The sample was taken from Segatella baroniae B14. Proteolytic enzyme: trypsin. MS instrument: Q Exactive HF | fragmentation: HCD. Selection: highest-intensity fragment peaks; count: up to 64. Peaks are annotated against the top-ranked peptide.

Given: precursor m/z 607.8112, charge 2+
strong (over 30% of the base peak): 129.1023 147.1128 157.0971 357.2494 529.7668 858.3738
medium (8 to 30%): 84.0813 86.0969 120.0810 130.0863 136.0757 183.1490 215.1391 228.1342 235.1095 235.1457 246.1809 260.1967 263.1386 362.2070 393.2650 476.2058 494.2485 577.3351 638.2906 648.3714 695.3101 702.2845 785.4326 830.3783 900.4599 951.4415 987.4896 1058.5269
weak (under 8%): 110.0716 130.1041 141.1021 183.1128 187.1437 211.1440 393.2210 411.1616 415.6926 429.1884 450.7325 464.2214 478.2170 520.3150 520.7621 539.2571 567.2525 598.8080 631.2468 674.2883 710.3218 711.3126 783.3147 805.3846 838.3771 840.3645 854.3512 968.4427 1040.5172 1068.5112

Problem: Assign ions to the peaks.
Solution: 84.08 = imm(K-NH3) | 86.10 = imm(L/I) | 110.07 = imm(H) | 129.10 = a2 | 130.09 = y1-NH3 | 130.10 = a2 iso1 | 136.08 = imm(Y) | 147.11 = y1 | 157.10 = b2 | 183.15 = internal PL-CO | 211.14 = internal PL | 228.13 = b3 | 260.20 = y2 | 357.25 = y3 | 393.22 = y7++ | 411.16 = internal ASDH | 429.19 = internal HAGY | 450.73 = y8++ | 478.22 = b10++ | 494.25 = y9++ | 520.32 = y4 | 520.76 = y10-H2O++ | 529.77 = y10++ | 539.26 = a6 | 567.25 = b6 | 577.34 = y5 | 598.81 = parent-H2O++ | 638.29 = b7 | 648.37 = y6 | 695.31 = b8 | 785.43 = y7 | 830.38 = a9 | 840.36 = b9-H2O | 858.37 = b9 | 900.46 = y8 | 987.49 = y9 | 1040.52 = y10-H2O | 1058.53 = y10 | 1068.51 = b11

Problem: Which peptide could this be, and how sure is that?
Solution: {"GVASDHAGYPLK": 0.99}

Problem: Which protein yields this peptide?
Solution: Ribose-5-phosphate isomerase B (rpiB, D8DYQ0), residues 7 to 18.

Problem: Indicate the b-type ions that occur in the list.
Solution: b2, b3, b6, b7, b8, b9, b10 and b11.

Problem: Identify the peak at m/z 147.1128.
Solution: You are looking at y1 at m/z 147.1128, which corresponds to the last residue (K), charge 1+.